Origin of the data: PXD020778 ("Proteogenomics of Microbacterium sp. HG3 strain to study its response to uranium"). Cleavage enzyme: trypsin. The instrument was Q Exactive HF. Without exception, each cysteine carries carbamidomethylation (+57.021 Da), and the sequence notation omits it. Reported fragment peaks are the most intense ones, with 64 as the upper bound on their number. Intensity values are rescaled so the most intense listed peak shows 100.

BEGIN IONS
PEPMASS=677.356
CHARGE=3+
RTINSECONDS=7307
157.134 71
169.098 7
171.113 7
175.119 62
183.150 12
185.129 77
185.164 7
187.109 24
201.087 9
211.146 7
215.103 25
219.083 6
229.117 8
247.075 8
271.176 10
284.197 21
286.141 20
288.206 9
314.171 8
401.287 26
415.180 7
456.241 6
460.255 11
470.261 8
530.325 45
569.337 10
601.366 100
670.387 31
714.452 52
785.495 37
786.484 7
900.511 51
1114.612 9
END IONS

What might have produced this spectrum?
ALVADVESMDVDALAEIIR (confidence 0.99)

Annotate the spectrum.
601.366 (y5), 185.129 (b2), 157.134 (a2), 175.119 (y1), 714.452 (y6), 900.511 (y8), 530.325 (y4), 785.495 (y7), 401.287 (y3), 215.103 (internal DV), 187.109 (internal DV-CO), 284.197 (b3), 286.141 (internal VAD), 271.176 (y2-NH3), 288.206 (y2), 201.087 (internal AE), 1114.612 (y10), 470.261 (b5), 229.117 (internal VE), 314.171 (internal LAE), 247.075 (internal MD), 415.180 (internal ADVE), 171.113 (internal VA)

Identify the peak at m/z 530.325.
m/z 530.325 corresponds to y4, i.e. the last 4 residues (EIIR), charge 1+.